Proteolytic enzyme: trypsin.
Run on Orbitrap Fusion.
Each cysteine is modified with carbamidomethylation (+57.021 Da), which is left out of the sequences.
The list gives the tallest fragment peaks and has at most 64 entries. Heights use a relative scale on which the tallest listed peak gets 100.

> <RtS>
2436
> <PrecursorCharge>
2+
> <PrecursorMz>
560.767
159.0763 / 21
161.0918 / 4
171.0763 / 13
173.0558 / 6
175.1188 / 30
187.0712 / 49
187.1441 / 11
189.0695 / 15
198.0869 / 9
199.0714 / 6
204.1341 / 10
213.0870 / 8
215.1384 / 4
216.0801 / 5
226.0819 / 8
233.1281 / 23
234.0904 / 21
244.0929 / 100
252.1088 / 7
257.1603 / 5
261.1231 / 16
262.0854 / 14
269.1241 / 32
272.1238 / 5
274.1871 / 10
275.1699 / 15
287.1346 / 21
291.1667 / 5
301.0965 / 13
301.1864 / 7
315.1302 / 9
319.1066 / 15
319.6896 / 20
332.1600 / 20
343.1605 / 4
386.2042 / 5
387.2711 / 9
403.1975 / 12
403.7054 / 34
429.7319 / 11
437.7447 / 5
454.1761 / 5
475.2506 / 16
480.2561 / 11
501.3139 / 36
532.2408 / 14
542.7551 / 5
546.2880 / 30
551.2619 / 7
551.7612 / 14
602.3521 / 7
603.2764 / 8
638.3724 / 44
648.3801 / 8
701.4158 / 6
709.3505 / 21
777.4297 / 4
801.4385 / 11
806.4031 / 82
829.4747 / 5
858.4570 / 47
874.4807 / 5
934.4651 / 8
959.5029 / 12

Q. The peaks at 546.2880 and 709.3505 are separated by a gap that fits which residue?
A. They sit 163.0625 apart, and that matches tyrosine (Y) (residue mass 163.0633).

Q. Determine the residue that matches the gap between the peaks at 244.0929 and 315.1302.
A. The peaks are 71.0373 apart, matching alanine (A) with residue mass 71.0371.

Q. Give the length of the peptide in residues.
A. The peptide has 12 residues.

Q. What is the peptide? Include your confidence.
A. ADGAPYAAEAGK (confident, 99%)

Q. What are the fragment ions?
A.
a2: 159.0763
DG internal: 173.0558
b2: 187.0712
y2: 204.1341
b3-H2O: 226.0819
PY-CO internal: 233.1281
b3: 244.0929
y3-H2O: 257.1603
PY internal: 261.1231
AAE internal: 272.1238
y3: 275.1699
a4: 287.1346
b4: 315.1302
APY internal: 332.1600
AAEA internal: 343.1605
y4-H2O: 386.2042
APYA internal: 403.1975
y8(2+): 403.7054
y5: 475.2506
PYAAE internal: 532.2408
y6: 546.2880
prec-H2O(2+): 551.7612
PYAAEA internal: 603.2764
y7: 709.3505
y8: 806.4031
y10: 934.4651
Probably mixed in: TSTGAVTTVGPK (2+), giving y3 301.1864, y6 602.3521, y7 701.4158, y9 829.4747